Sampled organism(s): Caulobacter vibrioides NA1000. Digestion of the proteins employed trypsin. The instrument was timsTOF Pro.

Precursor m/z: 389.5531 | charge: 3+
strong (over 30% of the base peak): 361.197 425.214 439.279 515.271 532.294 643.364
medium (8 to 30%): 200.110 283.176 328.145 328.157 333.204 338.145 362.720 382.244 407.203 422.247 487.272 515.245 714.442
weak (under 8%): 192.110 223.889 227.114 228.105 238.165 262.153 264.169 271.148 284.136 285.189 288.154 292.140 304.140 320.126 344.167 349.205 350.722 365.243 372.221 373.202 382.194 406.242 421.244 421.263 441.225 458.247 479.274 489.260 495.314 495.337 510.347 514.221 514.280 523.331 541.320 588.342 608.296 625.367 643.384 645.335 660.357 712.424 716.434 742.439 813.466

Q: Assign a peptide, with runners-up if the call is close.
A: GFRPGKVPTAH
Estimated confidence: confident

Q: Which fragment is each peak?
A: y2 at 227.114 | internal-PGK at 283.176 | internal-GKV at 285.189 | y3 at 328.157 | a3 at 333.204 | b3-NH3 at 344.167 | b3 at 361.197 | b7-H2O 2+ at 362.720 | internal-PGKV at 382.244 | y4-H2O at 407.203 | y4 at 425.214 | internal-RPGK at 439.279 | b4-NH3 at 441.225 | b4 at 458.247 | b5 at 515.271 | b6 at 643.364 | a7 at 714.442 | b7 at 742.439

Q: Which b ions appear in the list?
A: b3, b4, b5, b6 and b7.

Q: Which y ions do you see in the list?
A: y2, y3 and y4.

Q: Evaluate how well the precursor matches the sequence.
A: Taking 389.5525 as the calculated m/z, the error equals +1.6 ppm.